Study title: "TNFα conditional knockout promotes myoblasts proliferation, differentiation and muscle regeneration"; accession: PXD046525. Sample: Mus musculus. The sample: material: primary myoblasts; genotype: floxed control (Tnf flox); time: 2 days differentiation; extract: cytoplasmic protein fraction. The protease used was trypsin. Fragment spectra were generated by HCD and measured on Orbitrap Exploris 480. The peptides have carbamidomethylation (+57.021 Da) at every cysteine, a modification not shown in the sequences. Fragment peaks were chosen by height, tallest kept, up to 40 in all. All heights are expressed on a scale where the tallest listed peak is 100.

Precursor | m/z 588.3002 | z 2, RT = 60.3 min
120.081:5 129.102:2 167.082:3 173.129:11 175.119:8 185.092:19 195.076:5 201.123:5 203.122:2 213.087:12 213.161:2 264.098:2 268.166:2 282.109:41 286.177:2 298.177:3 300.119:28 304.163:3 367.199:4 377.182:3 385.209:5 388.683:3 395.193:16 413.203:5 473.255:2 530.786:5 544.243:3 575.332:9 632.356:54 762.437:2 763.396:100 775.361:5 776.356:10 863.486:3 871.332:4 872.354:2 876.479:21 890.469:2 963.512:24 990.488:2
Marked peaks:
m/z 175.119: y1 +R
m/z 575.332: y5
m/z 632.356: y6 +G
m/z 763.396: y7 +M
m/z 876.479: y8 +I
m/z 963.512: y9 +S
m/z 530.786: y10^2+ +P
m/z 213.087: b2 +DP
m/z 300.119: b3 +S
m/z 413.203: b4 +I
m/z 544.243: b5 +M
m/z 473.255: y9-H2O^2+
m/z 195.076: b2-H2O
m/z 282.109: b3-H2O
m/z 395.193: b4-H2O
m/z 185.092: a2
m/z 385.209: a4
m/z 173.129: int. SI-CO
m/z 201.123: int. SI
m/z 213.161: int. IV
m/z 298.177: int. PSI
Top hit: DPSIMGGMIVR
Match probability: 0.99
Other candidates: none close
Modifications: none
Chemical formula: C49H86N14O15S2
Theoretical neutral mass: 1174.5839 Da
Share of listed intensity explained: 86%
Bond coverage: 7 of 10
Source protein: ATP synthase peripheral stalk subunit OSCP, mitochondrial (Atp5po, Q9DB20)
Residues: 178-188
Measured neutral mass: 1174.586 Da